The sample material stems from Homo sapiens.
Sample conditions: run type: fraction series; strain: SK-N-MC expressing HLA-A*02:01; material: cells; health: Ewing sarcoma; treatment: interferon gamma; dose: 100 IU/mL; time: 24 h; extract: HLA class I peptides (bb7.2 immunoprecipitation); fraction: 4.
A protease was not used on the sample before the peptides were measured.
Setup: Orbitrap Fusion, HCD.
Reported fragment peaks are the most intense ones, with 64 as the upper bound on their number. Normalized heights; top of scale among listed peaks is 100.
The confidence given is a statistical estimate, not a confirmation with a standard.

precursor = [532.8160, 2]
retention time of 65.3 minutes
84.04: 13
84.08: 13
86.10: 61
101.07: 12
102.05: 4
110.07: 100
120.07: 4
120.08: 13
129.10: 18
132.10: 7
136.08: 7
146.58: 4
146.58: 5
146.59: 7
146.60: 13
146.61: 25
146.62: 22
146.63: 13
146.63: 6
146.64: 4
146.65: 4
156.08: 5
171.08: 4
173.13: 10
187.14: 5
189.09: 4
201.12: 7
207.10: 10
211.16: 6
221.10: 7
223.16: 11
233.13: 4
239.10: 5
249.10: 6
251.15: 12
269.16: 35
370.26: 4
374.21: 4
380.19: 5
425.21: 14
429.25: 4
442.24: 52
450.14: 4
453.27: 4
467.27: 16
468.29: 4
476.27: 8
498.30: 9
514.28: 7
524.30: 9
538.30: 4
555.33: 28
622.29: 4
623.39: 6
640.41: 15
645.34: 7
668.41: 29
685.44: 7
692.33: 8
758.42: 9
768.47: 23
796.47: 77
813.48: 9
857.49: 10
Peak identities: y1+ at 132.10; y2+ at 269.16; y5+ at 623.39; b4+ at 442.24; b5+ at 555.33; b6+ at 668.41; b7+ at 796.47; b8++ at 467.27; y2-H2O+ at 251.15; y3-NH3+ at 380.19; b4-NH3+ at 425.21; b5-NH3+ at 538.30; a6+ at 640.41; a7+ at 768.47; precursor-NH3++ at 524.30; imm Q-NH3 at 84.04; imm L/I at 86.10; imm Q at 101.07; imm H at 110.07
Suggested sequence: RVADLLQHI
Match confidence: 99%
PTMs: none
Molecular formula: C47H81N15O13
Calculated mass: 1063.6138 Da
Error: +3.4 ppm
Explained intensity: 60%
Bonds covered: 5 of 8
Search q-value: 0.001
Precursor neutral mass: 1063.617 Da
Order taken from the database: R1-D4